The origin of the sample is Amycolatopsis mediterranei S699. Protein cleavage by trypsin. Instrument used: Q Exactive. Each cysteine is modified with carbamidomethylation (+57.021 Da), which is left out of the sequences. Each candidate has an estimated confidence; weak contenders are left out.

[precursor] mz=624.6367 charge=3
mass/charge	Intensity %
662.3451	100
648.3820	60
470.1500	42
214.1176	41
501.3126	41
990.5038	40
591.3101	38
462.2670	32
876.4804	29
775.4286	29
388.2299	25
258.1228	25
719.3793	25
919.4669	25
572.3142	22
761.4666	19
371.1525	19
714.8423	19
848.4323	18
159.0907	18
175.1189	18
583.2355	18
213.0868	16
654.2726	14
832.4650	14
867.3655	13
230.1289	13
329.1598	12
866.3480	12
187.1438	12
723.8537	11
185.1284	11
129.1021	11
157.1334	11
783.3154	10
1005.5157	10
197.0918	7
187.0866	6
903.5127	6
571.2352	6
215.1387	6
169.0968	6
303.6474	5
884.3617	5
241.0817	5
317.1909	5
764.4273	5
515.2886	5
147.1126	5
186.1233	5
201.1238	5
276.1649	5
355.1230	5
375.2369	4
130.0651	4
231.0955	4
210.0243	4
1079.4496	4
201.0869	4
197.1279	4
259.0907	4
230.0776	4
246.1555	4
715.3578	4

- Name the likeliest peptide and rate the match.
  #1 VNPDPGTDAETIAESVTR - 99%

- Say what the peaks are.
  175.1189,y1+
186.1233,a2+
197.0918,b2-NH3+
214.1176,b2+
276.1649,y2+
371.1525,DPGT internal
375.2369,y3+
462.2670,y4+
571.2352,PGTDAE internal
583.2355,PDPGTD internal
591.3101,y5+
662.3451,y6+
714.8423,y14-H2O++
723.8537,y14++
775.4286,y7+
876.4804,y8+
1005.5157,y9+
1079.4496,b11-H2O+
Probably co-isolated: AWAAEFGPSGVR [z=2] - b2+ 258.1228, b3+ 329.1598, y5+ 515.2886, y6+ 572.3142, y7+ 719.3793, y9+ 919.4669, y10+ 990.5038